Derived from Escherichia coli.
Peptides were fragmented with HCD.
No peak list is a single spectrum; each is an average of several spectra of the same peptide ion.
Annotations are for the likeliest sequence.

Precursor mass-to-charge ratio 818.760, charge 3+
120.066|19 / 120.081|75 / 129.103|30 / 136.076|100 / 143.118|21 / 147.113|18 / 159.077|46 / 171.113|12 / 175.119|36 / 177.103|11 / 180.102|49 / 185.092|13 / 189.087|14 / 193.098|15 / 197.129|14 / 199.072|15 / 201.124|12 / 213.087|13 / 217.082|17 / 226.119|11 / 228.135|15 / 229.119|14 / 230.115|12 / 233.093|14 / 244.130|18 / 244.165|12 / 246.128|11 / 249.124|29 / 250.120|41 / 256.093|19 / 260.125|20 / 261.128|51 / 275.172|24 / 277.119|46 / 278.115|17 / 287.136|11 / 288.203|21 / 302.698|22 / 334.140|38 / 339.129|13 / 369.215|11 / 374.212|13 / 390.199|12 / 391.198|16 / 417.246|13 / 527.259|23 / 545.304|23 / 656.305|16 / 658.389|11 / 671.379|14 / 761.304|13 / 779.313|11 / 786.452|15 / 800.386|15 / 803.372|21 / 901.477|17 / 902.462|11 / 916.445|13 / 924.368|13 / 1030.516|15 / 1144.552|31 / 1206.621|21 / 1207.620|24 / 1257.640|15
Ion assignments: 175.119 y1 | 197.129 b2-64 | 261.128 b2 | 288.203 y2 | 374.212 b3 | 417.246 y3 | 545.304 y4 | 658.389 y5 | 671.379 b6 | 786.452 y6 | 901.477 y7 | 1030.516 y8 | 1144.552 y9 | 1257.640 y10
Peptide matches: {"LM(+15.99)IPSLAQAQQLNEDQIQELR": "99%"}
Molecular formula: C104H176N30O36S
Calculated monoisotopic mass: 2453.2584 Da
Intensity explained: 21%